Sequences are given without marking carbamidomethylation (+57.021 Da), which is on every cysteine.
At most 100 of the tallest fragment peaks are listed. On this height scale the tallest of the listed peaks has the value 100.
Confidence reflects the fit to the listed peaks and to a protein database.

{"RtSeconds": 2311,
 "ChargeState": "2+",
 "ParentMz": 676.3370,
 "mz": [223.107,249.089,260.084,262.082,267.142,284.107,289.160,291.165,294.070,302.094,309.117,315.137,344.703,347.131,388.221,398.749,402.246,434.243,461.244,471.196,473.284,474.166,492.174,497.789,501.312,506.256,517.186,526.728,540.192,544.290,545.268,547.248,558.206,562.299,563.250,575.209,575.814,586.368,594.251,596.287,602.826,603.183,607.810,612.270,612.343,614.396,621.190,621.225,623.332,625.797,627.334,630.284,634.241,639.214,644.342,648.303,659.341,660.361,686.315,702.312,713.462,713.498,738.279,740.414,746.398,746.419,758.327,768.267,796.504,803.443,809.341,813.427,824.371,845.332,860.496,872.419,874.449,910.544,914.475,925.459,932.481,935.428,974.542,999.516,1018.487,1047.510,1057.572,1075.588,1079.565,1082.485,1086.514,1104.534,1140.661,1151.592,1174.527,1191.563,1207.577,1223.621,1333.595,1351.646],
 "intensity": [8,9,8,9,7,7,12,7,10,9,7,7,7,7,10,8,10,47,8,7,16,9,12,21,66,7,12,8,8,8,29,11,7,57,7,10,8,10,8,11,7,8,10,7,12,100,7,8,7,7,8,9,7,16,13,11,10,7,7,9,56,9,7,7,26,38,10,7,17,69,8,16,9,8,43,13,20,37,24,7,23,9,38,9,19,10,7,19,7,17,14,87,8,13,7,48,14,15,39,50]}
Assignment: M[+15.9949]ETNM[+15.9949]VIINVR
Chance of being right: 99%
Mods: oxidation on M1 and oxidation on M5
Chemical formula: C55H98N16O19S2
Calculated mass: 1350.6636 Da
Matched intensity: 28%
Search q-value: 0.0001
Observed mass: 1350.659 Da
Fragment annotation:
614.396	y5
501.312	y4
713.462	y6
860.496	y7
974.542	y8
910.544	y8-CH4SO
1075.588	y9
796.504	y7-CH4SO
639.214	b5
644.342	prec-CH4SO^2
492.174	b4
575.209	b5-CH4SO
474.166	b4-H2O
249.089	a2
738.279	b6
621.190	b5-H2O
1057.572	y9-H2O
602.826	y10^2
Likely co-fragmented peptide: DGGSYQCLAINR (2+, m/z 677.31): y2 289.160, y3 402.246, y4 473.284, y5 586.368, y6 746.398, y7 874.449

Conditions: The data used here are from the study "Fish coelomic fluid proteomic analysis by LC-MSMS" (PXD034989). The protein sample was treated with trypsin for digestion. Instrument = timsTOF Pro.